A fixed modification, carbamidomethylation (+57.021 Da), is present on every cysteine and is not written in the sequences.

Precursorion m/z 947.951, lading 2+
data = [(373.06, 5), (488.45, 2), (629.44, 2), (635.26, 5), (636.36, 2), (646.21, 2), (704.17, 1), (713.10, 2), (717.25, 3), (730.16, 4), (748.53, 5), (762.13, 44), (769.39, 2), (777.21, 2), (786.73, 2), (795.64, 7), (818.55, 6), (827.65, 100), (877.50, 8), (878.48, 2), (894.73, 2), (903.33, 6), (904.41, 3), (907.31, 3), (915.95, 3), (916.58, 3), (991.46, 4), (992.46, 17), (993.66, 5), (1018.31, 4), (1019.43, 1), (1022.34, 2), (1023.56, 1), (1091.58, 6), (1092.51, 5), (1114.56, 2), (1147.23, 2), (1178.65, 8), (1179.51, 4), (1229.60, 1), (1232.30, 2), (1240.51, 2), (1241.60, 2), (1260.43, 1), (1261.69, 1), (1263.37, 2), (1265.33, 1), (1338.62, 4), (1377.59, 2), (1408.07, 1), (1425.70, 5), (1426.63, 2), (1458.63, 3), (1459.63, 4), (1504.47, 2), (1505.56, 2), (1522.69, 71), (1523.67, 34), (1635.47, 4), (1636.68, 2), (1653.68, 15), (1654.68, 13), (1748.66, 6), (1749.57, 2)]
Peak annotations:
| m/z | ion |
|---|---|
| 827.65 | y14²⁺ |
| 1522.69 | y13 |
| 762.13 | y13²⁺ |
| 1523.67 | y13 isotope |
| 992.46 | y8 |
| 1653.68 | y14 |
| 1654.68 | y14 isotope |
| 877.50 | y7 |
| 1178.65 | y10 |
| 1748.66 | b15 |
| 1091.58 | y9 |
| 903.33 | b8 |
| 635.26 | y5 |
| 748.53 | y6 |
| 373.06 | b3 |
| 1425.70 | y12 |
| 1092.51 | y9 isotope |
| 1338.62 | y11 |
| 1179.51 | y10 isotope |
| 1018.31 | b9 |
| 717.25 | b6 |
| 904.41 | b8 isotope |
| 1426.63 | y12 isotope |
| 878.48 | y7 isotope |
| 1505.56 | y13-NH3 |
| 636.36 | y5 isotope |
| 1749.57 | b15 isotope |
| 1019.43 | b9 isotope |
Best candidate: IQMPSCSVDELM(ox)EVIK
Reliability: confident, 99%
Chemical formula: C79H135N19O28S3
Calculated monoisotopic mass: 1893.8886 Da
Share of listed intensity explained: 81%
Source protein: DNA topoisomerase 4 subunit A (parC, Q45066)
Position in protein: 197-212
Taxon: Bacillus subtilis
Observed mass: 1893.887 Da

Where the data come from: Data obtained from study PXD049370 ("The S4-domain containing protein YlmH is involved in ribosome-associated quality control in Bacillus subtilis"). The sample analysed here came from Bacillus subtilis subsp. subtilis str. 168. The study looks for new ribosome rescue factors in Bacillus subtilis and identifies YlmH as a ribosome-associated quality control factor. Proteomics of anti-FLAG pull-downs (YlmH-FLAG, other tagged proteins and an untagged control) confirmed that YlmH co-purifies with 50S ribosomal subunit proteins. Sample details: strain: 168; material: cells; medium: LB; extract: anti-FLAG affinity pull-down, in-gel tryptic digest. The digestion used trypsin. Instrument | Q Exactive Plus. Fragment masses are of low resolution, good to about 0.5 m/z.